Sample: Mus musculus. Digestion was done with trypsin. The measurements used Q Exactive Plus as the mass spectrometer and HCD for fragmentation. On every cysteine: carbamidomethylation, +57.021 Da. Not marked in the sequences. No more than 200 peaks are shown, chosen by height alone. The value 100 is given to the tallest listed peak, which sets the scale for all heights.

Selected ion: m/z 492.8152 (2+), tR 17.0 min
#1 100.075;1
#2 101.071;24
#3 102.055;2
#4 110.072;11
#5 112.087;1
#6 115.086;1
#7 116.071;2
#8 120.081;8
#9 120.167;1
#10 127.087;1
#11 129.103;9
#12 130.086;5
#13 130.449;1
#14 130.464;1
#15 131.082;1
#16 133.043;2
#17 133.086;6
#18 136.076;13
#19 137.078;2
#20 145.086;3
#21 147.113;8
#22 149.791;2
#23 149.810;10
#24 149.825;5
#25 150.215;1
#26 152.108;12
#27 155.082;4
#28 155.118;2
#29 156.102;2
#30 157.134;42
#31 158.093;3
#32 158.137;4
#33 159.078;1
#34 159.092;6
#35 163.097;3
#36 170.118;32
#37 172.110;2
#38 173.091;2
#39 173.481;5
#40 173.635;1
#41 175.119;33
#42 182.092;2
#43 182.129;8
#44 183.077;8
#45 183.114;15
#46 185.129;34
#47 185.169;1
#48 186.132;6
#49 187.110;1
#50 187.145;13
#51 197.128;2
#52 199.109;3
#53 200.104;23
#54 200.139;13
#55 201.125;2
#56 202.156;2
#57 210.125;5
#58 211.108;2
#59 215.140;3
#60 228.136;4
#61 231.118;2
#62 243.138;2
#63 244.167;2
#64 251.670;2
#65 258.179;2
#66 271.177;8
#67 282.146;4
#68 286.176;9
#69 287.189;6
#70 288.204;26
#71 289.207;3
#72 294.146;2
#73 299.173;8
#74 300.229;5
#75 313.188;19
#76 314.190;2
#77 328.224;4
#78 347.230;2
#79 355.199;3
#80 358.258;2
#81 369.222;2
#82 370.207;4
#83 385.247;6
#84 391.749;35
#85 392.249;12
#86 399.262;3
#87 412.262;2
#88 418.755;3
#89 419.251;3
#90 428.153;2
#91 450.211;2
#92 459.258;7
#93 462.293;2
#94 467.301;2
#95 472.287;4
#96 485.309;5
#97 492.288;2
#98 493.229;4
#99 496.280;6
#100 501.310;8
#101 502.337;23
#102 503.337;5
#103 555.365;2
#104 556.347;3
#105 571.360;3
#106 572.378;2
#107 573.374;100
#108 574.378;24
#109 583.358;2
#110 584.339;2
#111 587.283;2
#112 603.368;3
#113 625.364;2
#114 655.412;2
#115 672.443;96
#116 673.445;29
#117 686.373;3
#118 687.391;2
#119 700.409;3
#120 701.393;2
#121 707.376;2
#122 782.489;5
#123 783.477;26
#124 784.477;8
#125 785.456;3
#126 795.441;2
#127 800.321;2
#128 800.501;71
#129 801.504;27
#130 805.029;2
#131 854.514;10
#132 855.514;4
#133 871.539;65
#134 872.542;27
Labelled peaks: imm(Q) at 101.071, imm(R-NH3) at 112.087, a2 at 157.134, y1-NH3 at 158.093, a2+i at 158.137, internal AQ-CO at 172.110, y1 at 175.119, b2 at 185.129, b2+i at 186.132, internal AQ at 200.104, internal QV-CO at 200.139, internal QV at 228.136, internal AK[hydroxyisobutyryl]-CO at 258.179, y2-NH3 at 271.177, internal AK[hydroxyisobutyryl] at 286.176, y4(2+) at 287.189, y2 at 288.204, y2+i at 289.207, internal AQV at 299.173, internal K[hydroxyisobutyryl]I-CO at 300.229, b3 at 313.188, b3+i at 314.190, internal K[hydroxyisobutyryl]I at 328.224, internal AQVA at 370.207, internal VAK[hydroxyisobutyryl] at 385.247, internal AK[hydroxyisobutyryl]I at 399.262, y3-NH3 at 485.309, y3 at 502.337, y3+i at 503.337, y4-H2O at 555.365, y4-NH3 at 556.347, y4 at 573.374, y4+i at 574.378, y5-NH3 at 655.412, y5 at 672.443, y5+i at 673.445, y6-NH3 at 783.477, y6-NH3+i at 784.477, y6 at 800.501, y6+i at 801.504, y7-NH3 at 854.514, y7-NH3+i at 855.514, y7 at 871.539, y7+i at 872.542
Ranking:
#1 IAQVAK[hydroxyisobutyryl]IR [90%]
Precursor mass error: +3.1 ppm | Intensity explained: 68% | Bond coverage: 7 of 7 | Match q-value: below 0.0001 | Source protein: Erlin-1 (Erlin1, Q91X78) | Location: 223-230 | Taxon: Mus musculus | Neutral mass: 983.616 Da